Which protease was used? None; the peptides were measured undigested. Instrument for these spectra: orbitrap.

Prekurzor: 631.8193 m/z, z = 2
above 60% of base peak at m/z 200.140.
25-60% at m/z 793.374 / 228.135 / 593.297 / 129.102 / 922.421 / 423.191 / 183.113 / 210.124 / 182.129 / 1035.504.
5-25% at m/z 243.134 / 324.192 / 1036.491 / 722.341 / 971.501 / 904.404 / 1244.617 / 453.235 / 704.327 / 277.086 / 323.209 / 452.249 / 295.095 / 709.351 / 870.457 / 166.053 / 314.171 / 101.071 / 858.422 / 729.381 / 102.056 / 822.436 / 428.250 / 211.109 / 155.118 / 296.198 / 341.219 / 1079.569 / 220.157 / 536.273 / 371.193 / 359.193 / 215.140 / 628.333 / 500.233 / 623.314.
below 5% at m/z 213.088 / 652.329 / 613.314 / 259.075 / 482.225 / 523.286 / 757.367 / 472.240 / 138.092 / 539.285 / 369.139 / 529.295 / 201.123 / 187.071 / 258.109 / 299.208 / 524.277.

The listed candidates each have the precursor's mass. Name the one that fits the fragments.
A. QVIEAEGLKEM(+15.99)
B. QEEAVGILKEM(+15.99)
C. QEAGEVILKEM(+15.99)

Answer A: QVIEAEGLKEM(+15.99). The b and y ion matches total 11 for A, 5 for B and 5 for C.

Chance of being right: 99%
Peak labels: [(101.071, "a1"), (102.056, "E immonium"), (166.053, "y1"), (187.071, "internal EG"), (200.140, "a2"), (210.124, "b2-H2O"), (211.109, "b2-NH3"), (215.140, "internal IE-CO"), (228.135, "b2"), (243.134, "internal IE"), (258.109, "internal AEG"), (277.086, "y2-H2O"), (295.095, "y2"), (299.208, "internal GLK"), (314.171, "internal IEA"), (323.209, "b3-H2O"), (324.192, "b3-NH3"), (341.219, "b3"), (359.193, "y3-CH4SO"), (371.193, "internal AEGL"), (423.191, "y3"), (428.250, "internal EGLK"), (452.249, "b4-H2O"), (453.235, "b4-NH3"), (523.286, "b5-H2O"), (524.277, "b5-NH3"), (529.295, "y5-CH4SO"), (536.273, "y4"), (593.297, "y5"), (652.329, "b6-H2O"), (704.327, "y6-H2O"), (709.351, "b7-H2O"), (722.341, "y6"), (729.381, "y7-CH4SO"), (793.374, "y7"), (822.436, "b8-H2O"), (858.422, "y8-CH4SO"), (904.404, "y8-H2O"), (922.421, "y8"), (971.501, "y9-CH4SO"), (1035.504, "y9"), (1079.569, "b10-H2O")]